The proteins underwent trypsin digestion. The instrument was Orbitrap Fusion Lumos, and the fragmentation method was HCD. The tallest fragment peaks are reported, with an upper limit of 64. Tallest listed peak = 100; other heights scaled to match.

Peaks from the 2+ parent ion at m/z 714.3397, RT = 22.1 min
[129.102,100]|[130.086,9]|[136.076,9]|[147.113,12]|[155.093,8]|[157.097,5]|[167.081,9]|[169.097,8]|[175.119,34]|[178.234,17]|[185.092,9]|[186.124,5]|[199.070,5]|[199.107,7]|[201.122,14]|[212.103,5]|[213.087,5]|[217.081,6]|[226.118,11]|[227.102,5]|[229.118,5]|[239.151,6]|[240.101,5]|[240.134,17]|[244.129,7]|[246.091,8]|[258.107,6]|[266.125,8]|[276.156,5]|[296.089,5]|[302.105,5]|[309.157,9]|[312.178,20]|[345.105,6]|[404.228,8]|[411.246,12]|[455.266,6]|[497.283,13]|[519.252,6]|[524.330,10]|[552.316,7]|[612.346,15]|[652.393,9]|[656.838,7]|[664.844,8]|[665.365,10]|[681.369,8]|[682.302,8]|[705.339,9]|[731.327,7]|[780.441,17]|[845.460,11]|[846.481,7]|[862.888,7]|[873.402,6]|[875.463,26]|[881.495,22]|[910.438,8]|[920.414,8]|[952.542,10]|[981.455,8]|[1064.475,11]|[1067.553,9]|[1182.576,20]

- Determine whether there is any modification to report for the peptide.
  No reportable modification.

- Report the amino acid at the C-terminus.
  Arginine, R.

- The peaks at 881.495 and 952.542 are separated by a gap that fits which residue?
  The gap equals 71.047 and corresponds to alanine (A), which has a residue mass of 71.037.

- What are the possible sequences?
  MNDDATQQLVHR
How sure: secure

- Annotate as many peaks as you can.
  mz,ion
175.119,y1
246.091,b2
312.178,y2
345.105,internal NDD
411.246,y3
524.330,y4
652.393,y5
705.339,prec-H2O(2+)
780.441,y6
881.495,y7
952.542,y8
1067.553,y9
1182.576,y10

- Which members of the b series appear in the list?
  b2.

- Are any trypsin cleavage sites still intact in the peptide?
  The peptide contains none.

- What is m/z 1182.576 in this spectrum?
  Ion: y10. m/z: 1182.576. Corresponds to the last 10 residues (DDATQQLVHR), charge 1+.

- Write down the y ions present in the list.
  y1, y2, y3, y4, y5, y6, y7, y8, y9 and y10.